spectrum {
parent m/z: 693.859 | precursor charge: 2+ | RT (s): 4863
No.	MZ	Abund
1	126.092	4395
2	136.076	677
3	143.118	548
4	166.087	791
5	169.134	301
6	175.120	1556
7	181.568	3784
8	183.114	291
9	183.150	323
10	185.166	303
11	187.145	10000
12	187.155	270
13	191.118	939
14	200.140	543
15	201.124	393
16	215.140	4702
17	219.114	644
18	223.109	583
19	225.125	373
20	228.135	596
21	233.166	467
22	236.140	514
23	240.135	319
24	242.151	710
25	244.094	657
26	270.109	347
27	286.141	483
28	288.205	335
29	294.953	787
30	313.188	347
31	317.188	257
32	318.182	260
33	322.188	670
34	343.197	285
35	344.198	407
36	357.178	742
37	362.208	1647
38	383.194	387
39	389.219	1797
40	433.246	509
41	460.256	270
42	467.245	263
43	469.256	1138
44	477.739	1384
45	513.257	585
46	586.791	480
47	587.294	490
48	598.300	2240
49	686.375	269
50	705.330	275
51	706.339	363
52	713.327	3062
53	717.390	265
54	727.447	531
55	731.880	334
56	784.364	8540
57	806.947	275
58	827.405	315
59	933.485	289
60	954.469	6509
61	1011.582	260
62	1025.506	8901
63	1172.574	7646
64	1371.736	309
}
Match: TLFAK(ac)ADEFFR, 99%
Mods: acetylation on K5
Theoretical neutral mass: 1385.6980 Da
Explained intensity: 80%
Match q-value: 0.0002
Protein match: Histone deacetylase HOS3 (HOS3, Q02959)
Location: 336-346
Organism: Saccharomyces cerevisiae
Residues whose order the peaks leave open: T1-L2
Ion assignments: 175.120 y1 | 322.188 y2 | 469.256 y3 | 598.300 y4 | 713.327 y5 | 784.364 y6 | 954.469 y7 | 477.739 y7++ | 1025.506 y8 | 513.257 y8++ | 1172.574 y9 | 586.791 y9++ | 215.140 b2 | 362.208 b3 | 433.246 b4 | 344.198 b3-H2O | 187.145 a2 | 191.118 int FA-CO | 219.114 int FA | 242.151 int AK(ac) | 313.188 int AK(ac)A | 357.178 int K(ac)AD | 389.219 int FAK(ac) | 460.256 int FAK(ac)A | 126.092 K(ac)-NH3 immonium | 143.118 K(ac) immonium | 587.294 y9++ 13C

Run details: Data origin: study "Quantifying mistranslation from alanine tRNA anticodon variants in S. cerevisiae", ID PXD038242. Sample species: Saccharomyces cerevisiae. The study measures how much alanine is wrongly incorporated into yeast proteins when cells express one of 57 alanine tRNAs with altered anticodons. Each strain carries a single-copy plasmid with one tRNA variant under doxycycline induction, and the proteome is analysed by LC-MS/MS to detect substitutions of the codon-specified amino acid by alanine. Sample details: material: cells; medium: medium lacking leucine and uracil. Proteins were cut into peptides with trypsin. Instrument and fragmentation method: Orbitrap Eclipse, HCD.